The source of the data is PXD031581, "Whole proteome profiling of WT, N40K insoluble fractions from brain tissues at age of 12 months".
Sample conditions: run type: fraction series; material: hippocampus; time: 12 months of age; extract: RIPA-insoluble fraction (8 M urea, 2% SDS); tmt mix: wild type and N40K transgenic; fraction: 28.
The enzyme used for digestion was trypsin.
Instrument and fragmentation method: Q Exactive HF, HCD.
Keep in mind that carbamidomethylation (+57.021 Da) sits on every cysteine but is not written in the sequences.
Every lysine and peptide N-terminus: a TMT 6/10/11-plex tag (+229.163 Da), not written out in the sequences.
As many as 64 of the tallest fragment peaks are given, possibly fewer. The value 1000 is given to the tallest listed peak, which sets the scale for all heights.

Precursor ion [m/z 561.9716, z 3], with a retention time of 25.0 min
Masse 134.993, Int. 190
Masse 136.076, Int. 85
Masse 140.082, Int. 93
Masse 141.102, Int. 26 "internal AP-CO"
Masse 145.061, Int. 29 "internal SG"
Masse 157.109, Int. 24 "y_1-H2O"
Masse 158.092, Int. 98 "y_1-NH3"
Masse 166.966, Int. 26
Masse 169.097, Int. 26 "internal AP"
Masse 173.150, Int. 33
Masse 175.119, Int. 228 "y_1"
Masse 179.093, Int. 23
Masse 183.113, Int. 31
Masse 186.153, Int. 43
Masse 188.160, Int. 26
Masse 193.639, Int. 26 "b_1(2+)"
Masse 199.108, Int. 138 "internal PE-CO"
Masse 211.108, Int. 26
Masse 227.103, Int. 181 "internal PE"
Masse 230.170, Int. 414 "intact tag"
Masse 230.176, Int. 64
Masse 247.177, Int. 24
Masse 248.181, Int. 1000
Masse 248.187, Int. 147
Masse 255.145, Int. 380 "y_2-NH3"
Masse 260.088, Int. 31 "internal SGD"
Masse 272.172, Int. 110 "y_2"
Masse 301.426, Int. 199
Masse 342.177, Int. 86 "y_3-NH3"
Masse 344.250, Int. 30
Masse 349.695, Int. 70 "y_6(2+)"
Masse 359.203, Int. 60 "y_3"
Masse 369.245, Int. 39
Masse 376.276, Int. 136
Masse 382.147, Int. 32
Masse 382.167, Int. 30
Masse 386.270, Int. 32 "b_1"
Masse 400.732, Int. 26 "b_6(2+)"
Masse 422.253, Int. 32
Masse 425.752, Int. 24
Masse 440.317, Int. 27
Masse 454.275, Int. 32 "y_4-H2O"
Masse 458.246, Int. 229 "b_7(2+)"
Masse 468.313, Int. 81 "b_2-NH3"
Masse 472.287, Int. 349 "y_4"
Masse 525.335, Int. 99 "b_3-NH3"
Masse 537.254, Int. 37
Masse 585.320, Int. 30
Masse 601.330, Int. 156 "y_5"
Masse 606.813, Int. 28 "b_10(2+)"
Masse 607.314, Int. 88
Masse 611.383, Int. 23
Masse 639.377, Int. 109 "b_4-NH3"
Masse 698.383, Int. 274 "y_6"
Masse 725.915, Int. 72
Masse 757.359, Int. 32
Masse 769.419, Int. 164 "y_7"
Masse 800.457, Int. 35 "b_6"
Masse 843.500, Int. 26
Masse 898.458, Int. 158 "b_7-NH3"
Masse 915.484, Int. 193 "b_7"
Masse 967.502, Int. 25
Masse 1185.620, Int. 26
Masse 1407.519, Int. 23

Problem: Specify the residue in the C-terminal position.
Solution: It is arginine (R).

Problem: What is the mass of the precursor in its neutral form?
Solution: Using (m/z − 1.00728) × 3, the mass is 1682.893 Da.

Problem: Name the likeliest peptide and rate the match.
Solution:
* RVGNSGDAPELSPR (prob. 99%)

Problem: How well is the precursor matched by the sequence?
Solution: The m/z should be 561.9707 in theory, so the error is +1.6 ppm.